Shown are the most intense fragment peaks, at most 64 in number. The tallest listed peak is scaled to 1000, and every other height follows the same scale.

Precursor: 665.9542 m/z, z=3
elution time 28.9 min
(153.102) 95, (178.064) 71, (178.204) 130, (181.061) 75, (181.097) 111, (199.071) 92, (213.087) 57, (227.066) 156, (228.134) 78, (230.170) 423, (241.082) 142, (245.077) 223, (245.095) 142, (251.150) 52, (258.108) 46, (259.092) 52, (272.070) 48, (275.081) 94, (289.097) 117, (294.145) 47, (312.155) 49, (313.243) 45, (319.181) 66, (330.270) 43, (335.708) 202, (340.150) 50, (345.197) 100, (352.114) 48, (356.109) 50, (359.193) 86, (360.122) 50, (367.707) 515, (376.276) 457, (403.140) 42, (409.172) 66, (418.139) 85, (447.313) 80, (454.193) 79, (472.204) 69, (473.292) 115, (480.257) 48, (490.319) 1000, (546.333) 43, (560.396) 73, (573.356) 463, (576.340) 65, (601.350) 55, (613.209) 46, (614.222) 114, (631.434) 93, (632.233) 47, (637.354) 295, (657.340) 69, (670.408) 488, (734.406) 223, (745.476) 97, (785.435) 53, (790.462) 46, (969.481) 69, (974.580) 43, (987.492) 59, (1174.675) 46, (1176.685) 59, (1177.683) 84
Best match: EDLNC[Carbamidomethyl]QEEEDPM[Oxidation]NK[TMT6plex] (confidence 99%)
Mods: carbamidomethylation on C5, oxidation on M12 and a TMT 6/10/11-plex tag on K14; Elemental formula: C76[13C]4H127N20[15N]O34S2; Explained intensity: 73%; Backbone bonds with an ion: 7 of 13; Protein: Eukaryotic translation initiation factor 3 subunit G (Eif3g, Q9Z1D1); Location: 135-148; Taxon: Mus musculus; Order not shown by the fragments: E1-D2, L3-N4, Q6-D10
Peak annotations: [(213.087, "internal-DP"), (227.066, "b2-H2O"), (228.134, "internal-LN"), (230.170, "intact tag"), (241.082, "internal-EE-H2O"), (245.077, "b2"), (245.095, "internal-PM[Oxidation]"), (258.108, "internal-QE"), (259.092, "internal-EE"), (275.081, "internal-NC[Carbamidomethyl]"), (289.097, "internal-C[Carbamidomethyl]Q"), (319.181, "y3++"), (335.708, "y4-CH4SO++"), (340.150, "b3-H2O"), (359.193, "y4-NH3++"), (360.122, "internal-DPM[Oxidation]"), (367.707, "y4++"), (376.276, "y1"), (403.140, "internal-NC[Carbamidomethyl]Q"), (418.139, "internal-C[Carbamidomethyl]QE"), (454.193, "b4-H2O"), (472.204, "b4"), (473.292, "y2-NH3"), (490.319, "y2"), (573.356, "y3-CH4SO"), (614.222, "b5-H2O"), (632.233, "b5"), (637.354, "y3"), (670.408, "y4-CH4SO"), (734.406, "y4"), (785.435, "y5-CH4SO")]

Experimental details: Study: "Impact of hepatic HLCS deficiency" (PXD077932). Sample: Mus musculus. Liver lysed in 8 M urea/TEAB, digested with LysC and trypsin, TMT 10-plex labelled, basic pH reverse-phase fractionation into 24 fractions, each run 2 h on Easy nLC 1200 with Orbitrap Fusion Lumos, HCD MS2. Experimental condition: run type: fraction series; material: liver; genotype: Hlcs floxed; time: 24 h fasted; tmt mix: eGFP-injected control and iCre-injected Hlcs liver knockout; fraction: 5. The digestion used trypsin. These are HCD spectra acquired on Orbitrap Fusion Lumos.